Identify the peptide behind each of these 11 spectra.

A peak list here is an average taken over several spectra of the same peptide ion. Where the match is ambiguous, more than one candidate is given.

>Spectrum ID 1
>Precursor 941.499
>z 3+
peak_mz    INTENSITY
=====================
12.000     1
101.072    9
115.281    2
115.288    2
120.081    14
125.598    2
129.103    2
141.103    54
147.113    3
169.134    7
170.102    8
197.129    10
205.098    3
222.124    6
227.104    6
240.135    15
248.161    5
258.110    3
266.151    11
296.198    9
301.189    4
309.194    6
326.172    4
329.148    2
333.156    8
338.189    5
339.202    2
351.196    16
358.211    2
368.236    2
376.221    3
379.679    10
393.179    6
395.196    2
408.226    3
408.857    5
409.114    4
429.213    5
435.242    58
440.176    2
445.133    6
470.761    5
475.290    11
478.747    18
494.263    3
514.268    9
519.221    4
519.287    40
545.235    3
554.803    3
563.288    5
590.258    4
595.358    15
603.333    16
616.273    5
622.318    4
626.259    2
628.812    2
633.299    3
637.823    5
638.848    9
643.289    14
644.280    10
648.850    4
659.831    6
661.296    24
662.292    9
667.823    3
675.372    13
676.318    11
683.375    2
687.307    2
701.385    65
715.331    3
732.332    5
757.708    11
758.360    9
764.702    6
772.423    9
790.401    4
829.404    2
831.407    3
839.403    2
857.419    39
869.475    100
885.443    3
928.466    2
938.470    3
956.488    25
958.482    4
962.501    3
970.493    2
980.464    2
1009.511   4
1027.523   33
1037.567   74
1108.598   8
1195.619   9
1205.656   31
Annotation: 147.113 (y1 +K) | 248.161 (y2 +T) | 376.221 (y3 +Q) | 475.290 (y4 +V) | 701.385 (y6 +PE) | 351.196 (y6²⁺) | 772.423 (y7 +A) | 869.475 (y8 +P) | 435.242 (y8²⁺) | 470.761 (y9²⁺ +A) | 1037.567 (y10 +P) | 519.287 (y10²⁺) | 1108.598 (y11 +A) | 554.803 (y11²⁺) | 1205.656 (y12 +P) | 603.333 (y12²⁺) | 638.848 (y13²⁺ +A) | 358.211 (y3-H2O) | 683.375 (y6-H2O) | 129.103 (a2) | 169.134 (int(PV-CO)) | 197.129 (int(PV)) | 205.098 (int(FG)) | 227.104 (int(PE)) | 240.135 (int(APA)) | 266.151 (int(PAP)) | 296.198 (int(PVV)) | 326.172 (int(PEV)) | 333.156 (int(FGQ)) | 339.202 (int(VAPA)) | 395.196 (int(PAPE)) | 494.263 (int(PAPEV)) | 563.288 (int(PAPAPE)) | 622.318 (int(PAPEVQ)) | 101.072 (imm. Q) | 120.081 (imm. F)
What it could be:
1. GVSYRFGQGEVAPVVAPAPAPAPEVQTK - fairly high

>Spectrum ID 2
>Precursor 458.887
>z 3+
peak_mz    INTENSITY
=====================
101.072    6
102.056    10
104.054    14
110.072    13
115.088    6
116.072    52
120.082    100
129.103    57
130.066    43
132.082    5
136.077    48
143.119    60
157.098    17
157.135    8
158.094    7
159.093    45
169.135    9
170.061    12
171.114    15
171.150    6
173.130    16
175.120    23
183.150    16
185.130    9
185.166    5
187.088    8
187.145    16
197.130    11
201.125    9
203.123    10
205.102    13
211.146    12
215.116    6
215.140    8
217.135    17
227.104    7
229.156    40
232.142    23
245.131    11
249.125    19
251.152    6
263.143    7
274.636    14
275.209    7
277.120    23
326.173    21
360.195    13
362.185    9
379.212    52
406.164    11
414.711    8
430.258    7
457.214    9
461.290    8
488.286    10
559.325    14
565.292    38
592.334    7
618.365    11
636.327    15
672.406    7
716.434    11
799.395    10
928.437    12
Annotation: 175.120 (y1 +R) | 232.142 (y2 +G) | 379.212 (y3 +F) | 565.292 (y4 +W) | 636.327 (y5 +A) | 799.395 (y6 +Y) | 928.437 (y7 +E) | 171.114 (b2 +GL) | 158.094 (y1-NH3) | 215.116 (y2-NH3) | 362.185 (y3-NH3) | 274.636 (y4-NH3²⁺) | 143.119 (a2) | 205.102 (int(FG)) | 249.125 (int(FE-CO)) | 277.120 (int(FE)) | 406.164 (int(FEE)) | 102.056 (imm. E) | 120.082 (imm. F) | 136.077 (imm. Y) | 159.093 (imm. W)
What it could be:
1. GLFEEYAWFGR - high

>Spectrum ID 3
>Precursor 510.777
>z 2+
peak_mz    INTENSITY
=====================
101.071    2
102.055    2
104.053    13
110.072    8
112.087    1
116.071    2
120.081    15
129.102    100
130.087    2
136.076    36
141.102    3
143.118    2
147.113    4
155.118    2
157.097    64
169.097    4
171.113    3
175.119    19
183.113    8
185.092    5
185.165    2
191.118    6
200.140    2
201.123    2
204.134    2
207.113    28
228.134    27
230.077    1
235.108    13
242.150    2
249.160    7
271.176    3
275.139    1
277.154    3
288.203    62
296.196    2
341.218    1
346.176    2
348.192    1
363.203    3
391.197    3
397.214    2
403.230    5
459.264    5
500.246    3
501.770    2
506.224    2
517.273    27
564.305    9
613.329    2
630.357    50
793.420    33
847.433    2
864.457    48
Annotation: 175.119 (y1 +R) | 288.203 (y2 +I) | 403.230 (y3 +D) | 517.273 (y4 +N) | 630.357 (y5 +L) | 793.420 (y6 +Y) | 397.214 (y6²⁺) | 864.457 (y7 +A) | 157.097 (b2 +GV) | 228.134 (b3 +A) | 391.197 (b4 +Y) | 271.176 (y2-NH3) | 500.246 (y4-NH3) | 613.329 (y5-NH3) | 847.433 (y7-NH3) | 129.102 (a2) | 200.140 (a3) | 363.203 (a4) | 501.770 (precursor-H2O²⁺) | 143.118 (int(VA-CO)) | 171.113 (int(VA)) | 207.113 (int(AY-CO)) | 230.077 (int(ND)) | 235.108 (int(AY)) | 249.160 (int(YL-CO)) | 277.154 (int(YL)) | 348.192 (int(AYL)) | 506.224 (int(YLND)) | 112.087 (imm. R-NH3) | 136.076 (imm. Y)
What it could be:
1. GVAYLNDIR - high

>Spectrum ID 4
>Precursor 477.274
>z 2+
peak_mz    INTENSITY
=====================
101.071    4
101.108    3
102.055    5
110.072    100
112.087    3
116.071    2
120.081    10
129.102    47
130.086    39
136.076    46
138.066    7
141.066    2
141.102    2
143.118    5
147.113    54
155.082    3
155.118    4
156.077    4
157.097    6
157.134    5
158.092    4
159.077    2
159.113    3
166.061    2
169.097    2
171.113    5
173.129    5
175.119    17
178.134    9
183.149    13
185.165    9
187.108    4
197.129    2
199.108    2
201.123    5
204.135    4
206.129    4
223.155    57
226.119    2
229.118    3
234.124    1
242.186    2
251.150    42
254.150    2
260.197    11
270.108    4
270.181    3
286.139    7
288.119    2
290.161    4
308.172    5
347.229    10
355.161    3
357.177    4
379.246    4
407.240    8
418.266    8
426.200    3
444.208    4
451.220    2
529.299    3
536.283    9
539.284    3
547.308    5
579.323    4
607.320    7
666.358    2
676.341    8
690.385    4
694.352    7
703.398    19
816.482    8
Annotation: 147.113 (y1 +K) | 260.197 (y2 +L) | 347.229 (y3 +S) | 418.266 (y4 +A) | 547.308 (y5 +E) | 703.398 (y7 +GV) | 816.482 (y8 +L) | 251.150 (b2 +HL) | 308.172 (b3 +G) | 407.240 (b4 +V) | 536.283 (b5 +E) | 607.320 (b6 +A) | 694.352 (b7 +S) | 129.102 (y1-H2O) | 130.086 (y1-NH3) | 242.186 (y2-H2O) | 201.123 (y4-NH3²⁺) | 529.299 (y5-H2O) | 290.161 (b3-H2O) | 676.341 (b7-H2O) | 223.155 (a2) | 379.246 (a4) | 579.323 (a6) | 666.358 (a7) | 141.066 (int(AS-H2O)) | 143.118 (int(LG-CO)) | 157.097 (int(GV)) | 159.077 (int(AS)) | 171.113 (int(LG)) | 229.118 (int(VE)) | 270.108 (int(EAS-H2O)) | 270.181 (int(LGV)) | 286.139 (int(GVE)) | 288.119 (int(EAS)) | 357.177 (int(GVEA)) | 101.108 (imm. K) | 102.055 (imm. E) | 110.072 (imm. H)
What it could be:
1. HLGVEASLK - high

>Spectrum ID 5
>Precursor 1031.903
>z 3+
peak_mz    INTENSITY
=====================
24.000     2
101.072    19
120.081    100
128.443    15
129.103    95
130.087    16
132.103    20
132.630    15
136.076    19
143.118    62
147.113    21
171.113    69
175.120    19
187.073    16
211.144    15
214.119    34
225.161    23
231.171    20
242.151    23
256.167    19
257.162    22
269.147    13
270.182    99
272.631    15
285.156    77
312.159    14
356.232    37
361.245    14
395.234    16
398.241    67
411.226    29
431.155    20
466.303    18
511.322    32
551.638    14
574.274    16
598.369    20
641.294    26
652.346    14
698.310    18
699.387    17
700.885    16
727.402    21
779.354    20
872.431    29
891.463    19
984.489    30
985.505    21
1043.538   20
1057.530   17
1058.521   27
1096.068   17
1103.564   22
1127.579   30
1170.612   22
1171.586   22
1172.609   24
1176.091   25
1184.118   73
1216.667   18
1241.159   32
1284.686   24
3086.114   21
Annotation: 132.103 (y1 +L) | 231.171 (y2 +V) | 171.113 (b2 +GL) | 270.182 (b3 +V) | 398.241 (b4 +Q) | 511.322 (b5 +L) | 727.402 (b7 +SE) | 1127.579 (b21²⁺) | 1184.118 (b22²⁺ +L) | 143.118 (a2) | 256.167 (int(VGV)) | 285.156 (int(GAVG)) | 431.155 (int(SNND)) | 641.294 (int(PISNND)) | 101.072 (imm. Q) | 120.081 (imm. F)
What it could be:
1. GLVQLSEEGAVQVFRPISNNDLIVGAVGVL - fairly high

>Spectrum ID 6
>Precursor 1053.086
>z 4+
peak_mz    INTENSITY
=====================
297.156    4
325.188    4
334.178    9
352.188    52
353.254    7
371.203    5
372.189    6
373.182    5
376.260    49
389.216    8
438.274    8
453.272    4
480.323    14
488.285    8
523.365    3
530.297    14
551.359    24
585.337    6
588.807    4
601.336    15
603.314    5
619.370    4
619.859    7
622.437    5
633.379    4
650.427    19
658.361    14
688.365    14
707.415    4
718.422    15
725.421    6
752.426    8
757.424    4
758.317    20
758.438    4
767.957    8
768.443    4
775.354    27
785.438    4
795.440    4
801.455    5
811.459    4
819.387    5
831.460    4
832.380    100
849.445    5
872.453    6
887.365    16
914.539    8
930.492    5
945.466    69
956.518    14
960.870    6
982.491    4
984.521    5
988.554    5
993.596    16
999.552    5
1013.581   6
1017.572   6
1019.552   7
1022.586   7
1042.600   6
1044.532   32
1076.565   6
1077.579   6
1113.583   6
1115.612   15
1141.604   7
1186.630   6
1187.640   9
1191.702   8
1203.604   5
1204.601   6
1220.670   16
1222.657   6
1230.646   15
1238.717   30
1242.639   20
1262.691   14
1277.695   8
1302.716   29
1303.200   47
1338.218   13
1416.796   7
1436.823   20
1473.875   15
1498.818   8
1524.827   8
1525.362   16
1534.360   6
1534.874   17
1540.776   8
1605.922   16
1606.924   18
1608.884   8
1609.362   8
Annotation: 389.216 (y3 +QNK) | 488.285 (y4 +V) | 603.314 (y5 +D) | 775.354 (y7 +GD) | 832.380 (y8 +G) | 945.466 (y9 +I) | 1044.532 (y10 +V) | 1230.646 (y12 +SV) | 1540.776 (y14 +YF) | 984.521 (y18²⁺) | 1076.565 (y20²⁺ +AL) | 1302.716 (y24²⁺) | 1338.218 (y25²⁺ +A) | 1608.884 (y30²⁺) | 1115.612 (y31³⁺ +K) | 438.274 (b5) | 551.359 (b6 +L) | 650.427 (b7 +V) | 993.596 (b10 +TNK) | 1191.702 (b12 +PT) | 718.422 (b14²⁺ +PF) | 1534.874 (b15 +V) | 767.957 (b15²⁺) | 1605.922 (b16 +A) | 1416.796 (b27²⁺) | 371.203 (y3-H2O) | 372.189 (y3-NH3) | 758.317 (y7-NH3) | 1525.362 (b29-NH3²⁺) | 523.365 (a6) | 622.437 (a7) | 334.178 (int(FSV)) | 453.272 (int(PLLE)) | 480.323 (int(PLGLV)) | 1303.200 (y24²⁺ iso1) | 1606.924 (b16 iso1) | 1609.362 (y30²⁺ iso1)
What it could be:
1. GLPLGLVTNKPTPFVAPLLEALDIAKYFSVVIGGDDVQNK - high

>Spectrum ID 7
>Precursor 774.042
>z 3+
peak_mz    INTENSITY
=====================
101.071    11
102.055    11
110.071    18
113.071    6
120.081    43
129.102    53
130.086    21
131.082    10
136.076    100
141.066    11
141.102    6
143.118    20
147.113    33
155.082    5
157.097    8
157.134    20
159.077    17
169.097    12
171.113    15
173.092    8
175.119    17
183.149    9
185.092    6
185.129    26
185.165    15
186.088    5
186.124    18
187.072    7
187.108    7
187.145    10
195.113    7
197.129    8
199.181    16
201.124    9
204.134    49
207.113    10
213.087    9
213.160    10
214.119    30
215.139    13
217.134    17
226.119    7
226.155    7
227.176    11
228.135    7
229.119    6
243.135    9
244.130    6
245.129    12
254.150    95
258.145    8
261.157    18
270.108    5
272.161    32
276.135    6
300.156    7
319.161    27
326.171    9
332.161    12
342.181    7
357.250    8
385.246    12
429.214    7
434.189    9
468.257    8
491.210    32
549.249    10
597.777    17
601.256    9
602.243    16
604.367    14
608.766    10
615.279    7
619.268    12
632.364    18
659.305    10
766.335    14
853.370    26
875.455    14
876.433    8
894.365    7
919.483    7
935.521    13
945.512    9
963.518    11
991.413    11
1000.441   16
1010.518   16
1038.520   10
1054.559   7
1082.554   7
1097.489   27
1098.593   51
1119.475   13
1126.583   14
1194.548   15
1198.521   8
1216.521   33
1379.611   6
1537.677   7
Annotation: 147.113 (y1 +K) | 204.134 (y2 +G) | 319.161 (y3 +D) | 434.189 (y4 +D) | 491.210 (y5 +G) | 619.268 (y6 +Q) | 766.335 (y7 +F) | 853.370 (y8 +S) | 1000.441 (y9 +F) | 1097.489 (y10 +P) | 549.249 (y10²⁺) | 1194.548 (y11 +P) | 597.777 (y11²⁺) | 159.077 (b2 +GT) | 272.161 (b3 +L) | 385.246 (b4 +L) | 963.518 (b10) | 1126.583 (b11 +Y) | 129.102 (y1-H2O) | 130.086 (y1-NH3) | 186.124 (y2-H2O) | 187.108 (y2-NH3) | 601.256 (y6-H2O) | 602.243 (y6-NH3) | 141.066 (b2-H2O) | 254.150 (b3-H2O) | 131.082 (a2) | 357.250 (a4) | 935.521 (a10) | 1098.593 (a11) | 143.118 (int(GL-CO)) | 157.097 (int(VG)) | 171.113 (int(GL)) | 185.165 (int(LV-CO)) | 186.088 (int(QG)) | 187.145 (int(TL-CO)) | 195.113 (int(PP)) | 197.129 (int(TL-H2O)) | 199.181 (int(LL-CO)) | 213.160 (int(LV)) | 215.139 (int(TL)) | 217.134 (int(PF-CO)) | 227.176 (int(LL)) | 245.129 (int(PF)) | 276.135 (int(FQ)) | 332.161 (int(PFS)) | 342.181 (int(PPF)) | 429.214 (int(PPFS)) | 101.071 (imm. Q) | 120.081 (imm. F) | 136.076 (imm. Y)
What it could be:
1. GTLLVGLEGTYPPFSFQGDDGK plus a sodium ion in place of a proton (+21.982 Da), site not determined - high

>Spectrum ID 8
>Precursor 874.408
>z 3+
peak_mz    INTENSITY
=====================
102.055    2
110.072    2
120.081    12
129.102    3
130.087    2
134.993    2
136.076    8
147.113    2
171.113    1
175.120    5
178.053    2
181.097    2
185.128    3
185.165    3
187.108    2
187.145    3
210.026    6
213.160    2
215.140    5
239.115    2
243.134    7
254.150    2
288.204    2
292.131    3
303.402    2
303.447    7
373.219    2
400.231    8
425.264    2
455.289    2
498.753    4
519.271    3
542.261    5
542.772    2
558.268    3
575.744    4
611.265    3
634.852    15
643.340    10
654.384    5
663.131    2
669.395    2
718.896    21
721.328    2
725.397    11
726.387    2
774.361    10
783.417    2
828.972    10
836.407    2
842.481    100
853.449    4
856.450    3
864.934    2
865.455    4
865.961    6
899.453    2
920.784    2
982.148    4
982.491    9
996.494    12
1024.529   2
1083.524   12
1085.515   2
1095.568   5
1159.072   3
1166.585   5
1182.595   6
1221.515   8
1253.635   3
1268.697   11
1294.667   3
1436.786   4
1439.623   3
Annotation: 175.120 (y1 +R) | 288.204 (y2 +I) | 425.264 (y3 +H) | 669.395 (y5 +MI) | 899.453 (y7 +DD) | 996.494 (y8 +P) | 498.753 (y8²⁺) | 1083.524 (y9 +S) | 542.261 (y9²⁺) | 1182.595 (y10 +V) | 1253.635 (y11 +A) | 239.115 (b2 +HT) | 558.268 (b5 +YGV) | 721.328 (b6 +Y) | 575.744 (b10²⁺) | 1221.515 (b11 +A) | 611.265 (b11²⁺) | 1439.623 (b13 +FA) | 102.055 (imm. E) | 110.072 (imm. H) | 120.081 (imm. F) | 136.076 (imm. Y) | 542.772 (y9²⁺ iso1)
What it could be:
1. HTYGVYNEEGAFAVSPDDMIHIR - high

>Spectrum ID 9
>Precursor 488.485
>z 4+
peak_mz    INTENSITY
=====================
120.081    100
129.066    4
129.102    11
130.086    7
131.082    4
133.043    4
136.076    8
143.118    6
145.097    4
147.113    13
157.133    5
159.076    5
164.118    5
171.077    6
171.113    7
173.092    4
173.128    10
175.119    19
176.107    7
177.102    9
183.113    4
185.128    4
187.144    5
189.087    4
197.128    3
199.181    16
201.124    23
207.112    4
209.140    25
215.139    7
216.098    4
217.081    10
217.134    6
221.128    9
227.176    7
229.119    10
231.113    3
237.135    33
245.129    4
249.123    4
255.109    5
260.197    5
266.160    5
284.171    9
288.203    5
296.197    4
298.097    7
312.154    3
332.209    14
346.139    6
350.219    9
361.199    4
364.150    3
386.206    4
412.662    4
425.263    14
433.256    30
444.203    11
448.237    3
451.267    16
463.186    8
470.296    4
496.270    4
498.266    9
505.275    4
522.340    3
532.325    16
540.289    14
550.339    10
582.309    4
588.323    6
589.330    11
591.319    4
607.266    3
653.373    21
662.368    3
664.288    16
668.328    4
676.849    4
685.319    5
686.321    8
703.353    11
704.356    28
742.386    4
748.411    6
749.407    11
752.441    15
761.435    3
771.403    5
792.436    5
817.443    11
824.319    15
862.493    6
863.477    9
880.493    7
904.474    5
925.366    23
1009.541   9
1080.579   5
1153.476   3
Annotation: 147.113 (y1 +K) | 284.171 (y2 +H) | 444.203 (y3 +C[+57.0215]) | 607.266 (y4 +Y) | 664.288 (y5 +G) | 824.319 (y6 +C[+57.0215]) | 412.662 (y6²⁺) | 925.366 (y7 +T) | 463.186 (y7²⁺) | 1153.476 (y9 +DI) | 237.135 (b2 +HV) | 350.219 (b3 +I) | 451.267 (b4 +T) | 550.339 (b5 +V) | 129.102 (y1-H2O) | 130.086 (y1-NH3) | 266.160 (y2-H2O) | 332.209 (b3-H2O) | 433.256 (b4-H2O) | 217.134 (b4-H2O²⁺) | 532.325 (b5-H2O) | 448.237 (b8-H2O²⁺) | 209.140 (a2) | 522.340 (a5) | 173.128 (int(TV-CO)) | 183.113 (int(TV-H2O)) | 187.144 (int(IT-CO)) | 189.087 (int(TD-CO)) | 197.128 (int(IT-H2O)) | 201.124 (int(TV)) | 215.139 (int(IT)) | 217.081 (int(TD)) | 221.128 (int(FT-CO)) | 229.119 (int(DI)) | 231.113 (int(FT-H2O)) | 249.123 (int(FT)) | 298.097 (int(C[+57.0215]H)) | 346.139 (int(FTD-H2O)) | 364.150 (int(FTD)) | 120.081 (imm. F) | 133.043 (imm. C(cam)) | 136.076 (imm. Y)
What it could be:
1. HVITVFTDITC[+57.0215]GYC[+57.0215]HK - high

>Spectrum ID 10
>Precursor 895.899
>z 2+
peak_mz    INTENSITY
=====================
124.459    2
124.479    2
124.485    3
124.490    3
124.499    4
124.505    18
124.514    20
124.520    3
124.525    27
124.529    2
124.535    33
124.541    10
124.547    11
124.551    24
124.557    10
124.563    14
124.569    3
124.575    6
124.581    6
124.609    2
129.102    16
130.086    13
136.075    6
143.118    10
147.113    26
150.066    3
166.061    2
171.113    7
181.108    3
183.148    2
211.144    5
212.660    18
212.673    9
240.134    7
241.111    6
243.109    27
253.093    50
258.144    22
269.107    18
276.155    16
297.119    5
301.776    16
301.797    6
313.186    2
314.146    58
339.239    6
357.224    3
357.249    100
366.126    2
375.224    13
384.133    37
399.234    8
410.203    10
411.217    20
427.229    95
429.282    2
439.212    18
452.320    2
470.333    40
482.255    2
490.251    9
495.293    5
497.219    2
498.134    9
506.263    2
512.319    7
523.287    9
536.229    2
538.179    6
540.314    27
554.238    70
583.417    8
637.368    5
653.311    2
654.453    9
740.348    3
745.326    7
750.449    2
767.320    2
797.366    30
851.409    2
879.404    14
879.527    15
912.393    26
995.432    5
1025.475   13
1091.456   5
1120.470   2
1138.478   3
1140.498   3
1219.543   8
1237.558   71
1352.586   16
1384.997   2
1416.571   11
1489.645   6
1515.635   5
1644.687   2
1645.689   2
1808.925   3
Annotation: 147.113 (y1 +K) | 276.155 (y2 +E) | 375.224 (y3 +V) | 490.251 (y4 +D) | 653.311 (y5 +Y) | 740.348 (y6 +S) | 797.366 (y7 +G) | 912.393 (y8 +N[+0.9840]) | 1025.475 (y9 +L) | 1140.498 (y10 +D) | 1237.558 (y11 +P) | 1352.586 (y12 +D) | 1489.645 (y13 +H) | 745.326 (y13²⁺) | 171.113 (b2 +GI) | 439.212 (b4 +MH) | 554.238 (b5 +D) | 879.404 (b8 +PDL) | 1138.478 (b11 +N[+0.9840]GS) | 1416.571 (b13 +YD) | 1515.635 (b14 +V) | 1644.687 (b15 +E) | 129.102 (y1-H2O) | 130.086 (y1-NH3) | 258.144 (y2-H2O) | 1219.543 (y11-H2O) | 536.229 (b5-H2O) | 1120.470 (b11-H2O) | 143.118 (a2) | 411.217 (a4) | 851.409 (a8) | 366.126 (int(SYD)) | 384.133 (int(MHD)) | 497.219 (int(IMHD)) | 136.075 (imm. Y) | 1645.689 (b15 iso1)
What it could be:
1. GIMHDPDLN[+0.9840]GSYDVEK - high

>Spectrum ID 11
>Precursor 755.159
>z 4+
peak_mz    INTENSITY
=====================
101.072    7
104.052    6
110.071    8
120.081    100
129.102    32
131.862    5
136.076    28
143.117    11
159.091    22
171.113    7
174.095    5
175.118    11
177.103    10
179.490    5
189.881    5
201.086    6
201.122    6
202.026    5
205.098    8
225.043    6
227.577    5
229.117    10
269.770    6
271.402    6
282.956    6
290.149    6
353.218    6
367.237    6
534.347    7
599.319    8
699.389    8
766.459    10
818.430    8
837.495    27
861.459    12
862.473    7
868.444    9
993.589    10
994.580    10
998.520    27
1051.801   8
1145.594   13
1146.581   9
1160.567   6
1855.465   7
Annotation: 175.118 (y1 +R) | 599.319 (y6) | 861.459 (y8 +YV) | 998.520 (y9 +H) | 1145.594 (y10 +F) | 868.444 (y16²⁺) | 171.113 (b2 +GI) | 766.459 (b7) | 837.495 (b8 +A) | 993.589 (b10 +VG) | 143.117 (a2) | 177.103 (int(GF-CO)) | 201.122 (int(SI)) | 205.098 (int(GF)) | 290.149 (int(FAA)) | 353.218 (int(PLAA)) | 110.071 (imm. H) | 120.081 (imm. F) | 136.076 (imm. Y) | 159.091 (imm. W) | 862.473 (y8 iso1) | 994.580 (b10 iso1) | 1146.581 (y10 iso1)
What it could be:
1. GIWKPLAAVGFAATFAASIFHYVGVGPNR - fairly high

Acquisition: The sample was obtained from Escherichia coli. Tandem mass spectra were obtained by HCD.